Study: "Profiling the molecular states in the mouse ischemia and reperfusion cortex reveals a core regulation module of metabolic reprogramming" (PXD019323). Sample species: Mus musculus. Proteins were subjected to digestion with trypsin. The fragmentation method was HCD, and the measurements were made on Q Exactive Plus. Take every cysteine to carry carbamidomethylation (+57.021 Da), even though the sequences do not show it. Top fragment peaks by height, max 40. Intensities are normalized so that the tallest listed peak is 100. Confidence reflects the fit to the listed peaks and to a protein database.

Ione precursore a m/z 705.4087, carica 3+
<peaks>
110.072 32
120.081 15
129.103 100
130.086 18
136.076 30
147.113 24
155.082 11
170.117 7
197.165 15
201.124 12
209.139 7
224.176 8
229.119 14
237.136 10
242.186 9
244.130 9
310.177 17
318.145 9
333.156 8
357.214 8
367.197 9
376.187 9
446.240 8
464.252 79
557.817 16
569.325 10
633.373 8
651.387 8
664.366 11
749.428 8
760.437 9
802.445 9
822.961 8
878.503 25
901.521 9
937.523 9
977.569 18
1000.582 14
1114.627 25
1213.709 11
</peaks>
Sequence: KLDLFANVVHVK(+86.04)SLPGYK 0.90
Molecular formula: C100H160N24O26
Error: +5.1 ppm
Bond coverage: 14 of 17
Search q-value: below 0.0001
Observed mass: 2113.204 Da
Order taken from the database: K1-L2, A6-N7, S13-L14
Ions assigned: y(1)-H2O = 129.103, y(4) = 464.252, Imm-H = 110.072, Imm-Y = 136.076, y(9) = 1114.627, y(7) = 878.503, y(1) = 147.113, y(1)-NH3 = 130.086, y(8) = 977.569, y(2) = 310.177, y(9)++ = 557.817, Imm-F = 120.081, int LD = 229.119, b(9) = 1000.582, int SL = 201.124, int PG = 155.082, y(6) = 664.366, int VH = 237.136, b(10)++ = 569.325, int PGY = 318.145, b(13)-H2O++ = 760.437, int DLF = 376.187, b(7) = 802.445, b(8) = 901.521, y(3) = 367.197, b(2) = 242.186, y(14)++ = 822.961, y(4)-H2O = 446.240, y(13)++ = 749.428, int FAN = 333.156, b(2)-H2O = 224.176, b(3) = 357.214, int VH-CO = 209.139